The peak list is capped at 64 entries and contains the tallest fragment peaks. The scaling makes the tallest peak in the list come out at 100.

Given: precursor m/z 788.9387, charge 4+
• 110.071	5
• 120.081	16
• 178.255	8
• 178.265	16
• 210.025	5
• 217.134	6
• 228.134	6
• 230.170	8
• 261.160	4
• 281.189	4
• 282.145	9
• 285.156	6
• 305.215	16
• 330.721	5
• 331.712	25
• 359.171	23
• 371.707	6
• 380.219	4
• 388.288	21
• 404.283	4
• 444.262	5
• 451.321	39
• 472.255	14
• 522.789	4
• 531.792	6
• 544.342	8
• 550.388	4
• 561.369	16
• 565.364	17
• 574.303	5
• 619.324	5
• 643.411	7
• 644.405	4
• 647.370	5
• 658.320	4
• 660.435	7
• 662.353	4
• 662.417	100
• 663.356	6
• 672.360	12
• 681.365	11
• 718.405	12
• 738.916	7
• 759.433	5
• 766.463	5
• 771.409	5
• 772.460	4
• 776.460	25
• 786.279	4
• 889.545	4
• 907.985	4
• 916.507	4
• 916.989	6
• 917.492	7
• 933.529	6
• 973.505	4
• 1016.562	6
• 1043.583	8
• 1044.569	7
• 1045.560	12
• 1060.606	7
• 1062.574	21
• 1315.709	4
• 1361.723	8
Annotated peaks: 451.32 [y1], 565.36 [y2], 662.42 [y3], 331.71 [y3²⁺], 776.46 [y4], 889.55 [y5], 1060.61 [y7], 561.37 [b2], 281.19 [b2²⁺], 660.44 [b3], 330.72 [b3²⁺], 933.53 [b6], 1062.57 [b7], 531.79 [b7²⁺], 1361.72 [b10], 681.37 [b10²⁺], 916.99 [b14²⁺], 644.41 [y3-H2O], 759.43 [y4-NH3], 380.22 [y4-NH3²⁺], 1043.58 [y7-NH3], 544.34 [b2-NH3], 643.41 [b3-NH3], 772.46 [b4-NH3], 916.51 [b6-NH3], 1044.57 [b7-H2O], 1045.56 [b7-NH3], 522.79 [b7-H2O²⁺], 672.36 [b10-H2O²⁺], 907.99 [b14-H2O²⁺], 228.13 [internal NL], 261.16 [internal LF], 285.16 [internal IGN], 359.17 [internal PFN], 472.26 [internal PFNL], 619.32 [internal PFNLF], 658.32 [internal PTTPFN], 120.08 [imm. F], 305.22 [intact tag], 917.49 [b14²⁺ iso1]
Likeliest peptide: QK(tmtpro)VEGSEPTTPFNLFIGNLNPNK(tmtpro)
P(correct): 99%
Share of listed intensity explained: 75%
Bond coverage: 12 of 22
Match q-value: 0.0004
Species: Mus musculus
Precursor neutral mass: 3151.726 Da
Order taken from the database: Q1-K2, E4-S6, P8-T10, P11-L14, F15-I16, G17-N18

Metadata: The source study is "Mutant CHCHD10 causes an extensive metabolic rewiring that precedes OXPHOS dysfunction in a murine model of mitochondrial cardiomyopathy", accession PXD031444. Taxon: Mus musculus. Experimental condition: material: heart. The protease used was trypsin. These are HCD spectra acquired on Orbitrap Fusion Lumos.